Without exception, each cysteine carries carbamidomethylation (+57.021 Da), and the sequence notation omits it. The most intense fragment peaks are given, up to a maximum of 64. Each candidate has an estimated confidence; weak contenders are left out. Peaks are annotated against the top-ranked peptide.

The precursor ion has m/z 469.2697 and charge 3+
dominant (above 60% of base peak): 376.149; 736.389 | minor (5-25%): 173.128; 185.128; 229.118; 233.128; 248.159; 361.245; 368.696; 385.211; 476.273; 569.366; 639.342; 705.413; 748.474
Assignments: y6 736.389, internal PYD 376.149, y6^2+ 368.696, y4 476.273, y5 639.342, b5 569.366, internal VE 229.118, y2 248.159, y3 361.245
Peptide: VKVELTPYDLTK
Confidence: high, 99%
Elemental formula: C65H108N14O20
Monoisotopic mass: 1404.7864 Da
Matched intensity: 78%
Cleavages seen: 6 of 11
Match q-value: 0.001
Neutral mass: 1404.787 Da
Order not shown by the fragments: V1-L5, T11-K12

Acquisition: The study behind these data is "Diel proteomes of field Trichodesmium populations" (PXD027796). Field populations of the nitrogen-fixing cyanobacterium Trichodesmium were sampled over a diel cycle in the subtropical Atlantic to follow day-night oscillations of the proteome. Colonies were collected in biological triplicate at several time points, and the study asks how photosynthesis and nitrogen fixation can occur together during the day. Conditions of this sample: organism: Trichodesmium; material: colonies of mixed morphology; setting: open ocean surface, subtropical Atlantic; extract: SDS protein extract, tryptic digest. The digesting enzyme was trypsin. Mass spectrometer used: Q Exactive HF.